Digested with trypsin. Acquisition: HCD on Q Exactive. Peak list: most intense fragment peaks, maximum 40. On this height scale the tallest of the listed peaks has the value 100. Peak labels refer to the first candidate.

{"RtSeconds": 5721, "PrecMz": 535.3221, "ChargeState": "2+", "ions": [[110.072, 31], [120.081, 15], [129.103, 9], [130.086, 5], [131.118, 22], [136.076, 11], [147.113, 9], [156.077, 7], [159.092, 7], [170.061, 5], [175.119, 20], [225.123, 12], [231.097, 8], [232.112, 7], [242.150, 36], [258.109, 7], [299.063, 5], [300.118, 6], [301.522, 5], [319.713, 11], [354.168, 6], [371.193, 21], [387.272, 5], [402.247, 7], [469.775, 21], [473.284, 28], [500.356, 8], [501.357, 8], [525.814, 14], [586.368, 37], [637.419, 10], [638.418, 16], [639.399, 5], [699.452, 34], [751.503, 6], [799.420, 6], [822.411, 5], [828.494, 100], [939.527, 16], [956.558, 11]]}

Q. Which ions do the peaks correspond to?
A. 175.119: y1+ | 402.247: y3+ | 473.284: y4+ | 586.368: y5+ | 699.452: y6+ | 828.494: y7+ | 956.558: y8+ | 242.150: b2+ | 371.193: b3+ | 939.527: y8-NH3+ | 469.775: y8-H2O++ | 225.123: b2-NH3+ | 354.168: b3-NH3+ | 258.109: int QE

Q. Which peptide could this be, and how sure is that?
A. IQEILAQVR
Certainty: 0.99